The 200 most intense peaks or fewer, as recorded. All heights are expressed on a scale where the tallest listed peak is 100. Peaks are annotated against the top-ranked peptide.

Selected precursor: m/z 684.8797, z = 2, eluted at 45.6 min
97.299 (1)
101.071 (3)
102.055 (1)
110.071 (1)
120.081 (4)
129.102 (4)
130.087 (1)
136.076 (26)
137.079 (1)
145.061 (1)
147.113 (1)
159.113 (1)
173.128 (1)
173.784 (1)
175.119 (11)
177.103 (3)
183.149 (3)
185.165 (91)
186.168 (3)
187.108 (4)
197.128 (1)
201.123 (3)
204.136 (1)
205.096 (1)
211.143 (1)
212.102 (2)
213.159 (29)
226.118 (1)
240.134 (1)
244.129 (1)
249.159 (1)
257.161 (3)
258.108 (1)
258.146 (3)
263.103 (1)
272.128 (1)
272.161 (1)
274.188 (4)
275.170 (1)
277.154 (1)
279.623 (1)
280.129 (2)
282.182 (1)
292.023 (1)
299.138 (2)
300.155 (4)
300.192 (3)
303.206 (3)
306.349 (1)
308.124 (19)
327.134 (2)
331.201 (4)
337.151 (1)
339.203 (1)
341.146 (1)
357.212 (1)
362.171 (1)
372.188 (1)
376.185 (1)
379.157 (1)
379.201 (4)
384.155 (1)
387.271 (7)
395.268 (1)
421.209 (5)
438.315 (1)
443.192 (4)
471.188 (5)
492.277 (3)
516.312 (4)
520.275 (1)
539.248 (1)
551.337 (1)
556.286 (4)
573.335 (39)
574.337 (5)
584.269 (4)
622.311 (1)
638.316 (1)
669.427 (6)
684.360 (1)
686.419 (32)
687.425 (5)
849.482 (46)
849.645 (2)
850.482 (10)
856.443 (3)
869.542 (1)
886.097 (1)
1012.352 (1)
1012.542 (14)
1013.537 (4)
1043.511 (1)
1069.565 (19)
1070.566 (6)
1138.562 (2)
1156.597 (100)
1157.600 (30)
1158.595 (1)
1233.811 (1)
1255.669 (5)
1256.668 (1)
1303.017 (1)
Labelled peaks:
| m/z | ion |
|---|---|
| 175.12 | y1 +R |
| 274.19 | y2 +V |
| 387.27 | y3 +I |
| 516.31 | y4 +E |
| 573.34 | y5 +G |
| 849.48 | y7 +YI |
| 1012.54 | y8 +Y |
| 1069.57 | y9 +G |
| 1156.60 | y10 +S |
| 1255.67 | y11 +V |
| 213.16 | b2 +LV |
| 300.19 | b3 +S |
| 357.21 | b4 +G |
| 520.28 | b5 +Y |
| 257.16 | y2-NH3 |
| 282.18 | b3-H2O |
| 339.20 | b4-H2O |
| 185.17 | a2 |
| 492.28 | a5 |
| 145.06 | internal-SG |
| 159.11 | internal-VS-CO |
| 187.11 | internal-VS |
| 226.12 | internal-VSG-H2O |
| 244.13 | internal-VSG |
| 249.16 | internal-YI-CO |
| 277.15 | internal-YI |
| 299.14 | internal-YY-CO |
| 300.16 | internal-IGE |
| 308.12 | internal-SGY |
| 327.13 | internal-YY |
| 384.16 | internal-GYY |
| 471.19 | internal-SGYY |
| 102.06 | Imm-E |
| 136.08 | Imm-Y |
| 137.08 | Imm-Y iso1 |
| 186.17 | a2 iso1 |
| 574.34 | y5 iso1 |
| 850.48 | y7 iso1 |
| 1013.54 | y8 iso1 |
| 1070.57 | y9 iso1 |
| 1157.60 | y10 iso1 |
| 1158.60 | y10 iso2 |
| 1256.67 | y11 iso1 |
Likeliest peptide: LVSGYYIGEIVR 99%
Mods: none; Precursor mass error: -0.0 ppm; Share of listed intensity explained: 79%; Backbone bonds with an ion: 10 of 11; Species: Toxoplasma gondii; Precursor neutral mass: 1367.745 Da

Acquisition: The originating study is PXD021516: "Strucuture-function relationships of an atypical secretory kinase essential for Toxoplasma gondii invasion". Sample from Toxoplasma gondii GT1. The sample was digested using trypsin. The data come from Q Exactive Plus.